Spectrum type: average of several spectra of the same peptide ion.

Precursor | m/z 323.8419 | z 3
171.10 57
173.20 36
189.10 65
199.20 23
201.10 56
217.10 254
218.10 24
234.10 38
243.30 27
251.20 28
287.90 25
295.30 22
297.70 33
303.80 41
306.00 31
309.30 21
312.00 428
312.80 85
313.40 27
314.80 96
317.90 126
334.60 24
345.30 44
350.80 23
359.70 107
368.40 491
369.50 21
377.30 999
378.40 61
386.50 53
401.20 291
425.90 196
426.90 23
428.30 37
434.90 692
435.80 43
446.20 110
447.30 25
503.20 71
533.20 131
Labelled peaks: 189.10 a2, 217.10 b2, 317.90 parent-18(3+), 345.30 y3, 368.40 y7-18(2+), 377.30 y7(2+), 425.90 y8-18(2+), 434.90 y8(2+), 446.20 y4, 447.30 y4 iso1, 503.20 y5
Suggested sequence: TDLHGTAVR
Conf.: high
Chemical formula: C40H68N14O14
Theoretical neutral mass: 968.5039 Da
Share of listed intensity explained: 62%
Source protein: NADP-dependent 3-hydroxy acid dehydrogenase YdfG (ydfG, P39831)
Order taken from the database: L3-H4, A7-R9

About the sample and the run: Organism: Escherichia coli. Peptides were fragmented with CID. The fragment scans are low resolution (about ±0.5 m/z).